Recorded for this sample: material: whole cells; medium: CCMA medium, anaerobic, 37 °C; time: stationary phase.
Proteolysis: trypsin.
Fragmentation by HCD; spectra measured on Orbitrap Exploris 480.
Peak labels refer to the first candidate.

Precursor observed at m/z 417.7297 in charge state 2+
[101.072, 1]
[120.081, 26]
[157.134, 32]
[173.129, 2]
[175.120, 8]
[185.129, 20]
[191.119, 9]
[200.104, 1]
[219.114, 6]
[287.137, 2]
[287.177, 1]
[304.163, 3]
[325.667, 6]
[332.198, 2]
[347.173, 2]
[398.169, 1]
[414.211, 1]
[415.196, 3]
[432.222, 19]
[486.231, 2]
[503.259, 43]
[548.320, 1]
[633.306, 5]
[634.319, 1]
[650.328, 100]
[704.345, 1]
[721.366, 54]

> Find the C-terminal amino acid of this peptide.
R (arginine).

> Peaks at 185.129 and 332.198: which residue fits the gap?
The gap equals 147.069 and corresponds to phenylalanine (F), which has a residue mass of 147.068.

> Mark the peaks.
650.328 is y5 | 721.366 is y6 | 503.259 is y4 | 157.134 is a2 | 120.081 is imm F | 185.129 is b2 | 432.222 is y3 | 191.119 is int(AF-28) | 175.120 is y1 | 325.667 is y5^2 | 219.114 is int(AF) | 633.306 is y5-17 | 415.196 is y3-17 | 304.163 is y2 | 486.231 is y4-17 | 332.198 is b3 | 347.173 is int(FAQ) | 287.137 is y2-17 | 101.072 is imm Q | 414.211 is y3-18 | 704.345 is y6-17 | 200.104 is int(AQ)

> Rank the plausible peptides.
LAFAQER
Est. probability: 99%
Other contenders: none close

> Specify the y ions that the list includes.
y1, y2, y3, y4, y5 and y6.

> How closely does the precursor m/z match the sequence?
The computed m/z is 417.7271; the error is therefore +6.3 ppm.